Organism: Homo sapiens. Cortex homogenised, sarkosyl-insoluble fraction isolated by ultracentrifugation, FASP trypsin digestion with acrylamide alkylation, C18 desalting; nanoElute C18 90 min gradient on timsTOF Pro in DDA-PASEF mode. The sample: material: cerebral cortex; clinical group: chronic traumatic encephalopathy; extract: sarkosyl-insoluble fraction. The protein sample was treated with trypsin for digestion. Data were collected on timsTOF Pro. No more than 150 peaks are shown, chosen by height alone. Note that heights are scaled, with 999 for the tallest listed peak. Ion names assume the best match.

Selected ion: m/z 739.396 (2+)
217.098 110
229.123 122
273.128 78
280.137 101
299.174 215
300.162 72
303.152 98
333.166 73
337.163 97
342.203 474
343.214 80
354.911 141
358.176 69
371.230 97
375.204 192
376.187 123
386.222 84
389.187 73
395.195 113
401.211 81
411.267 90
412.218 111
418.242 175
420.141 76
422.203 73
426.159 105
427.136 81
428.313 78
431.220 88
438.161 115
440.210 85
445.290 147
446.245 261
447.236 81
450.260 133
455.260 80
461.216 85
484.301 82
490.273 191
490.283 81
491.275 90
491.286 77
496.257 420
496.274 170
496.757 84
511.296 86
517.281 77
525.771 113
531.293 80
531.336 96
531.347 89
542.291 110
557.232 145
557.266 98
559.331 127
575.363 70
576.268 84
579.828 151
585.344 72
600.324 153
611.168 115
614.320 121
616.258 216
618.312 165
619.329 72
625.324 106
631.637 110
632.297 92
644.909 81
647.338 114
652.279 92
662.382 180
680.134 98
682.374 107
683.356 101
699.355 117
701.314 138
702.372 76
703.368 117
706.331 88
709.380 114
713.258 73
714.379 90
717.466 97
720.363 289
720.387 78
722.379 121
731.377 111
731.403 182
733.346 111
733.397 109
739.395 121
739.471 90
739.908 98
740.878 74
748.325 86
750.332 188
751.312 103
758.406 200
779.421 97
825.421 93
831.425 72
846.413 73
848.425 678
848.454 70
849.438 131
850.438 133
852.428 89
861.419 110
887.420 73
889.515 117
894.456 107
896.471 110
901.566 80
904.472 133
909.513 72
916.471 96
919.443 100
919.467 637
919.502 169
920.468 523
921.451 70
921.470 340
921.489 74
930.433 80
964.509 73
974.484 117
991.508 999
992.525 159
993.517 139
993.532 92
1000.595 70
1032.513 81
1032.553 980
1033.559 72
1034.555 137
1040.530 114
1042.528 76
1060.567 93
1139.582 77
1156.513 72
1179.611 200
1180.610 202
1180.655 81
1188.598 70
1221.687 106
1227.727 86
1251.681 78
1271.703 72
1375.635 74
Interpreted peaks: y4 490.283 | y5 +E 619.329 | y6 +T 720.363 | y7 +Q 848.425 | y8 +A 919.467 | y9 +L 1032.553 | y10 +F 1179.611 | y11^2 +N 647.338 | b3 +LAN 299.174 | b4 +F 446.245 | b5 +L 559.331 | b7 +AQ 758.406 | y6-18 702.372 | b5-17 542.291 | b10-17 1042.528 | precursor^2 739.395 | internal NFL 375.204 | y8 iso1 920.468 | y8 iso2 921.470 | y9 iso1 1033.559 | y10 iso1 1180.610
First choice: LANFLAQTEALMR, secure
Mods: none
Monoisotopic mass: 1476.7759 Da
Share of listed intensity explained: 27%
Backbone bonds with an ion: 8 of 12
From protein: Glucose-6-phosphate isomerase (GPI, P06744)
Position in protein: 426-438
Species: Homo sapiens
Neutral mass: 1476.777 Da